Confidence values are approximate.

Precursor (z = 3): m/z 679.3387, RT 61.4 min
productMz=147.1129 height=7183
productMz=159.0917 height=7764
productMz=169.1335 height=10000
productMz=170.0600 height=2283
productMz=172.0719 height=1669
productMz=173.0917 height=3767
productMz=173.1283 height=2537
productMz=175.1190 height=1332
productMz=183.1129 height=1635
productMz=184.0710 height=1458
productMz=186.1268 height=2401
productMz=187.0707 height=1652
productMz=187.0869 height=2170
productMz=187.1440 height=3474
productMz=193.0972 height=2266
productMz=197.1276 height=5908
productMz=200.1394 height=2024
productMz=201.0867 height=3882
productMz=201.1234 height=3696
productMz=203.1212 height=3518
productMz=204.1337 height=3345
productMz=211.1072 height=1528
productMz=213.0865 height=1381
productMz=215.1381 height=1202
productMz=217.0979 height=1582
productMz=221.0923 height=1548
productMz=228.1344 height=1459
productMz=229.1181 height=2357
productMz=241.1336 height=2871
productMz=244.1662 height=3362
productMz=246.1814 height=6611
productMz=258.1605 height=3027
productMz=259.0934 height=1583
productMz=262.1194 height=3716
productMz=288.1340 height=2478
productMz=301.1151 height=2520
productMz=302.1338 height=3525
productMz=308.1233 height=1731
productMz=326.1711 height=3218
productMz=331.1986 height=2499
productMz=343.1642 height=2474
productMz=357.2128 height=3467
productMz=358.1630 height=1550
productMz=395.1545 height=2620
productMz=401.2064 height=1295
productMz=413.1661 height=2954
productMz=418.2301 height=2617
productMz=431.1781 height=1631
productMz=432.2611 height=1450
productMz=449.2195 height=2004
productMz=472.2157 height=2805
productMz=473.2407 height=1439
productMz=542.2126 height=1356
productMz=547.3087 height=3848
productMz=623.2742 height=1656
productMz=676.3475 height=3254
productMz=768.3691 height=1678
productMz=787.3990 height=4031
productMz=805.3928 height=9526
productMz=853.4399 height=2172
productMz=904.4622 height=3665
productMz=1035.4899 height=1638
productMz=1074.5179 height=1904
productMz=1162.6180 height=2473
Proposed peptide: AKTWTLNGEMVEETAEVK
Match probability: 90%
Modifications: none; Chemical formula: C88H142N22O31S; Calculated mass: 2034.9932 Da; Precursor error: +0.5 ppm; Explained intensity: 32%; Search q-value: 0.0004; From protein: tRNA-2-methylthio-N(6)-dimethylallyladenosine synthase (miaB, A0A0B6A9C7); Position in protein: 492-509; Organism: Priestia megaterium
Matched peaks: 147.11 y1; 159.09 immonium W; 183.11 b2-NH3; 200.14 b2; 246.18 y2; 301.12 internal NGE; 302.13 internal ETA; 357.21 y3-H2O; 358.16 internal VEE; 401.21 internal TAEV; 431.18 internal EETA; 547.31 y5; 676.35 y6; 805.39 y7; 904.46 y8

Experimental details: Material from Priestia megaterium NBRC 15308 = ATCC 14581 was analysed. Recorded for this sample: strain: NBRC 15308 (ATCC 14581). Proteolytic enzyme: trypsin. Mass spectrometer: Q Exactive.